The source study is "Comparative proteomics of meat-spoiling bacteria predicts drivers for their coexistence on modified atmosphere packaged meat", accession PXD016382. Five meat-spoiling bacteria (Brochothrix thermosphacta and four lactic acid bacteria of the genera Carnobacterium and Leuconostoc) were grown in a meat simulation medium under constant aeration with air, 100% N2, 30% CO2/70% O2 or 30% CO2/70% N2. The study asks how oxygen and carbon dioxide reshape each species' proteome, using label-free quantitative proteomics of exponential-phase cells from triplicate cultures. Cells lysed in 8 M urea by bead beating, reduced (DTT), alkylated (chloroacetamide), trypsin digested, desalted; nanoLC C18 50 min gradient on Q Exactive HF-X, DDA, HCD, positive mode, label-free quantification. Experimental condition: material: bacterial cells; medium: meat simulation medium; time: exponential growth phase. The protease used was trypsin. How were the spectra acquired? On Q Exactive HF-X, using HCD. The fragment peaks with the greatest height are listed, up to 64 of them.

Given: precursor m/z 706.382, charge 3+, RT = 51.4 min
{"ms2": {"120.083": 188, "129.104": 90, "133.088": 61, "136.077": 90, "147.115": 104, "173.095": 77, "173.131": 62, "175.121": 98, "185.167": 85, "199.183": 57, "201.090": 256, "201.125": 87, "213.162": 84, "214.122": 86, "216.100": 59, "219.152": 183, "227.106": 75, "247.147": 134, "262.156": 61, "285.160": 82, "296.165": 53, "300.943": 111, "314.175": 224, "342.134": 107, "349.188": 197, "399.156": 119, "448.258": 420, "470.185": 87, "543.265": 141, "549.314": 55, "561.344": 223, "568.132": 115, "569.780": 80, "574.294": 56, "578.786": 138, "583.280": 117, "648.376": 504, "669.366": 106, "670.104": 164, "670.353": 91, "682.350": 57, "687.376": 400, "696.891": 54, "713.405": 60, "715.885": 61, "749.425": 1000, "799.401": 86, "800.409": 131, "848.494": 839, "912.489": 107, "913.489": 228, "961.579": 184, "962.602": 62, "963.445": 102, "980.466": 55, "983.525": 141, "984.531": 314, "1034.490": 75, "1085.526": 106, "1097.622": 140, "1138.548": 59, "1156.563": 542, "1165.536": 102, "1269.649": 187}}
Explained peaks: {"y7": 749.425, "y8": 848.494, "b11": 1156.563, "y6": 648.376, "y4": 448.258, "b6": 687.376, "y5": 561.344, "y3": 349.188, "b12": 1269.649, "y9": 961.579, "b10(2+)": 543.265, "b11(2+)": 578.786, "int(PEN[+0.9840]G)": 399.156, "int(PEN[+0.9840]GAI)": 583.280, "int(PEN[+0.9840])": 342.134, "b10": 1085.526, "b6-18": 669.366, "y1": 175.121, "b6-17": 670.353, "int(VT)": 201.125, "int(IV-28)": 185.167, "int(IV)": 213.162, "b11-18(2+)": 569.780, "int(PE)": 227.106, "int(VT-28)": 173.131, "y14(2+)": 715.885, "y2": 262.156, "b11-18": 1138.548, "int(TN)": 216.100, "b5": 574.294}
Candidate: KETNTLPEN[+0.9840]GAIVTSIVSSR [strong]
Modifications: deamidation on N9 | Formula: C89H153N25O34 | Theoretical neutral mass: 2116.1012 Da | Intensity explained: 62% | Neutral mass: 2116.124 Da | Order taken from the database: K1-T5, P7-G10